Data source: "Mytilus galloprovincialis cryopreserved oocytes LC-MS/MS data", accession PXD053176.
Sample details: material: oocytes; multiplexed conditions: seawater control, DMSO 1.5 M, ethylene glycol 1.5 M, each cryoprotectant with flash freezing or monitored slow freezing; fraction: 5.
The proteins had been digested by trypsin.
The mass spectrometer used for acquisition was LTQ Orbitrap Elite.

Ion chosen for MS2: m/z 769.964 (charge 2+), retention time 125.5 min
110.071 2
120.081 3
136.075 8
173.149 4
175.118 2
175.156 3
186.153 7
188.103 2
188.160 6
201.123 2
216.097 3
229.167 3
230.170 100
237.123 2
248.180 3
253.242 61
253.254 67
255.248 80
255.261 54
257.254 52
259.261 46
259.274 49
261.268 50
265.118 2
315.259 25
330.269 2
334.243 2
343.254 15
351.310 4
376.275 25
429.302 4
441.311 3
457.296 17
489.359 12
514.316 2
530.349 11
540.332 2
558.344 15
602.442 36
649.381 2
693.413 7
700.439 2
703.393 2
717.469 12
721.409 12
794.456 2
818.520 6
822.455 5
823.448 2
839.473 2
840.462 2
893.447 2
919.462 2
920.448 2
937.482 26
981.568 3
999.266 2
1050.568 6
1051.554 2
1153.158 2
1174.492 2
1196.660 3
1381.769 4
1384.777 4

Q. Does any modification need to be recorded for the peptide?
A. The answer is yes: a TMT 6/10/11-plex tag on the N-terminus, deamidation on N6 and a TMT 6/10/11-plex tag on K9.

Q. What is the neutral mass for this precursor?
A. The value is 1537.913 Da, the product of (m/z − 1.00728) and 2.

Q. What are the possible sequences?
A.
1) [TMT6plex]-INTYTN[Deamidated]LIK[TMT6plex] - 0.99

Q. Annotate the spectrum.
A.
- 230.170: intact tag
- 602.442: y3
- 937.482: b6
- 376.275: y1
- 315.259: a1
- 457.296: b2
- 558.344: b3
- 343.254: b1
- 717.469: y4
- 489.359: y2
- 721.409: b4
- 530.349: a3
- 136.075: imm. Y
- 693.413: a4
- 1050.568: b7
- 818.520: y5
- 822.455: b5
- 429.302: a2
- 1196.660: y8
- 703.393: b4-H2O
- 794.456: a5
- 919.462: b6-H2O
- 540.332: b3-H2O
- 700.439: y4-NH3
- 920.448: b6-NH3

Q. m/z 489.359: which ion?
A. What appears at m/z 489.359 is y2, namely the last 2 residues (IK), charge 1+.

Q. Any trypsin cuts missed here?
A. Missed sites: 0.

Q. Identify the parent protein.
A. Oligomycin sensitivity conferral protein (MGAL_10B052237, A0A8B6F8A8), residues 198 to 206.